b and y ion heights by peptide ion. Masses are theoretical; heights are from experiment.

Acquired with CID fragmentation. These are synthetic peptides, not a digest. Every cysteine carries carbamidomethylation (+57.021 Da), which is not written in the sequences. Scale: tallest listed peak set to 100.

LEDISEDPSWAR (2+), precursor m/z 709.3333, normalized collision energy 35
243.134 9% <b2>;
246.156 5% <y2>;
358.161 33% <b3>;
432.235 4% <y3>;
471.245 15% <b4>;
474.215 1% <y8²⁺>;
519.267 3% <y4>;
530.757 3% <y9²⁺>;
558.277 8% <b5>;
588.270 7% <y10²⁺>;
616.320 73% <y5>;
652.791 3% <y11²⁺>;
687.320 16% <b6>;
731.347 39% <y6>;
802.346 30% <b7>;
860.390 32% <y7>;
947.422 100% <y8>;
986.431 3% <b9>;
1060.506 11% <y9>;
1172.511 5% <b10>;
1175.533 30% <y10>;
1243.548 3% <b11>

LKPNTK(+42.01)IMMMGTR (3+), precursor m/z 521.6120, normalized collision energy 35
175.119 6% <y1>;
227.145 2% <b4²⁺>;
232.618 5% <y4²⁺>;
242.186 25% <b2>;
276.167 10% <y2>;
298.138 16% <y5²⁺>;
333.188 72% <y3>;
339.239 5% <b3>;
362.721 14% <b6²⁺>;
363.658 42% <y6²⁺>;
419.263 20% <b7²⁺>;
420.200 16% <y7²⁺>;
453.282 2% <b4>;
464.229 92% <y4>;
484.784 45% <b8²⁺>;
505.253 15% <y8²⁺>;
550.304 33% <b9²⁺>;
554.330 2% <b5>;
555.777 4% <y9²⁺>;
595.269 85% <y5>;
612.799 1% <y10²⁺>;
615.824 41% <b10²⁺>;
644.335 10% <b11²⁺>;
661.325 100% <y11²⁺>;
694.859 3% <b12²⁺>;
724.435 22% <b6>;
725.372 16% <y12²⁺>;
726.310 67% <y6>;
837.519 34% <b7>;
839.394 19% <y7>;
968.560 14% <b8>;
1099.600 4% <b9>

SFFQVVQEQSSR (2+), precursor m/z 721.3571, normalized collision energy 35
235.108 3% <b2>;
262.151 9% <y2>;
349.183 25% <y3>;
382.176 7% <b3>;
417.209 2% <y7²⁺>;
466.743 2% <y8²⁺>;
477.242 27% <y4>;
510.235 14% <b4>;
530.773 9% <y9²⁺>;
604.307 63% <y10²⁺>;
606.284 49% <y5>;
609.303 46% <b5>;
677.841 4% <y11²⁺>;
708.372 44% <b6>;
734.343 73% <y6>;
833.411 100% <y7>;
836.430 20% <b7>;
932.480 45% <y8>;
965.473 19% <b8>;
1060.538 18% <y9>;
1093.531 23% <b9>;
1180.563 12% <b10>;
1207.607 4% <y10>;
1267.595 4% <b11>

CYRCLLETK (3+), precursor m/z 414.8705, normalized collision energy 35
147.113 6% <y1>;
240.605 4% <b3²⁺>;
245.647 10% <y4²⁺>;
248.160 89% <y2>;
320.620 14% <b4²⁺>;
324.101 6% <b2>;
377.162 4% <b5²⁺>;
377.203 71% <y3>;
382.205 4% <y6²⁺>;
433.704 23% <b6²⁺>;
460.255 39% <y7²⁺>;
480.202 6% <b3>;
490.287 100% <y4>;
498.225 46% <b7²⁺>;
541.787 34% <y8²⁺>;
548.749 14% <b8²⁺>;
603.371 14% <y5>;
640.233 10% <b4>;
753.317 20% <b5>;
763.402 1% <y6>;
866.401 7% <b6>

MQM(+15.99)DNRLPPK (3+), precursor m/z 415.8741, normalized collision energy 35
147.113 2% <y1>;
244.166 3% <y2>;
260.106 13% <b2>;
305.705 1% <y5²⁺>;
341.218 11% <y3>;
362.727 100% <y6²⁺>;
396.660 15% <b6²⁺>;
407.142 13% <b3>;
420.240 2% <y7²⁺>;
453.202 11% <b7²⁺>;
454.302 6% <y4>;
493.758 59% <y8²⁺>;
501.728 10% <b8²⁺>;
522.169 39% <b4>;
550.255 22% <b9²⁺>;
557.787 73% <y9²⁺>;
905.397 2% <b7>

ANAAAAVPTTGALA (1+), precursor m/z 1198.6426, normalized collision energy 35
470.236 1% <b6>;
569.304 6% <b7>;
630.346 100% <y7>;
729.414 9% <y8>;
767.405 1% <b9>;
800.451 3% <y9>;
868.452 6% <b10>;
871.488 2% <y10>;
925.474 3% <b11>;
942.525 1% <y11>;
996.511 20% <b12>;
1109.595 52% <b13>

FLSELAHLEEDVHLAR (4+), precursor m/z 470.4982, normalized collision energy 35
248.653 1% <y4²⁺>;
261.160 7% <b2>;
298.187 9% <y5²⁺>;
359.240 2% <y3>;
406.879 1% <y10³⁺>;
511.267 3% <y13³⁺>;
540.278 100% <y14³⁺>;
577.972 10% <y15³⁺>;
642.809 4% <b11²⁺>

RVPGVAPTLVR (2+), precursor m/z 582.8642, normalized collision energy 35
175.119 13% <y1>;
256.177 11% <b2>;
274.187 2% <y2>;
339.208 1% <b7²⁺>;
387.271 2% <y3>;
389.732 2% <b8²⁺>;
410.251 2% <b4>;
446.274 4% <b9²⁺>;
455.279 12% <y9²⁺>;
495.808 3% <b10²⁺>;
504.814 3% <y10²⁺>;
509.319 10% <b5>;
585.372 4% <y5>;
656.409 13% <y6>;
755.477 5% <y7>;
778.457 14% <b8>;
812.499 8% <y8>;
891.541 28% <b9>;
909.552 100% <y9>;
990.609 43% <b10>;
1008.620 35% <y10>

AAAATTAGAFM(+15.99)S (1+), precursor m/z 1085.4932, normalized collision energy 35
400.154 4% <y3>;
471.191 2% <y4>;
487.251 3% <b6>;
528.212 10% <y5>;
558.288 9% <b7>;
599.249 30% <y6>;
615.310 7% <b8>;
686.347 29% <b9>;
700.297 28% <y7>;
801.345 22% <y8>;
833.415 42% <b10>;
872.382 15% <y9>;
943.419 18% <y10>;
980.451 100% <b11>

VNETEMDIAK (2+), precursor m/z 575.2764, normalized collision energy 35
214.119 28% <b2>;
218.150 8% <y2>;
331.234 13% <y3>;
343.161 25% <b3>;
353.676 2% <y6²⁺>;
404.199 2% <y7²⁺>;
444.209 22% <b4>;
446.261 24% <y4>;
468.721 7% <y8²⁺>;
525.742 39% <y9²⁺>;
704.292 18% <b6>;
706.344 61% <y6>;
807.392 87% <y7>;
819.319 5% <b7>;
932.403 10% <b8>;
936.434 100% <y8>;
1003.440 7% <b9>;
1050.477 13% <y9>

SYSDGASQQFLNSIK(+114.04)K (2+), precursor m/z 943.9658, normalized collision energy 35
338.135 1% <b3>;
389.251 44% <y2>;
453.162 4% <b4>;
502.335 13% <y3>;
510.183 3% <b5>;
546.314 7% <y8²⁺>;
581.220 11% <b6>;
589.367 41% <y4>;
610.343 3% <y9²⁺>;
653.859 10% <y10²⁺>;
668.252 10% <b7>;
689.378 6% <y11²⁺>;
703.410 81% <y5>;
717.889 63% <y12²⁺>;
775.402 34% <y13²⁺>;
796.311 11% <b8>;
816.494 57% <y6>;
818.918 100% <y14²⁺>;
870.913 8% <b15²⁺>;
900.450 24% <y15²⁺>;
924.369 13% <b9>;
963.562 74% <y7>;
1071.438 12% <b10>;
1091.621 56% <y8>;
1184.522 16% <b11>;
1219.679 38% <y9>;
1298.565 13% <b12>;
1306.711 93% <y10>;
1377.749 11% <y11>;
1385.597 5% <b13>;
1434.770 17% <y12>;
1498.681 7% <b14>;
1549.797 3% <y13>;
1636.829 4% <y14>;
1740.819 13% <b15>

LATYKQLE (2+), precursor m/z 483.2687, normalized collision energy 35
148.060 13% <y1>;
185.128 33% <b2>;
261.145 7% <y2>;
286.176 7% <b3>;
391.208 40% <y6²⁺>;
409.742 13% <b7²⁺>;
449.239 7% <b4>;
517.298 20% <y4>;
680.361 20% <y5>;
705.393 13% <b6>;
781.409 100% <y6>;
818.477 47% <b7>;
852.446 7% <y7>

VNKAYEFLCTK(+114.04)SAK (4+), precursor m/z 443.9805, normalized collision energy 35
147.113 3% <y1>;
171.610 2% <b3²⁺>;
214.119 3% <b2>;
218.150 2% <y2>;
274.164 8% <y4²⁺>;
288.661 2% <b5²⁺>;
305.182 15% <y3>;
324.687 5% <y5²⁺>;
342.214 5% <b3>;
353.182 8% <b6²⁺>;
356.855 7% <y8³⁺>;
399.869 4% <y9³⁺>;
404.703 14% <y6²⁺>;
413.251 3% <b4>;
426.716 12% <b7²⁺>;
454.224 1% <y10³⁺>;
461.245 17% <y7²⁺>;
477.903 3% <y11³⁺>;
483.258 8% <b8²⁺>;
490.247 2% <b11³⁺>;
519.257 2% <b12³⁺>;
520.601 22% <y12³⁺>;
534.779 43% <y8²⁺>;
542.936 12% <b13³⁺>;
547.320 13% <y4>;
558.615 100% <y13³⁺>;
563.273 13% <b9²⁺>;
576.314 4% <b5>;
599.300 10% <y9²⁺>;
613.797 3% <b10²⁺>;
648.367 8% <y5>;
680.832 1% <y10²⁺>;
705.357 5% <b6>;
716.350 2% <y11²⁺>;
808.398 7% <y6>;
852.425 3% <b7>;
921.482 1% <y7>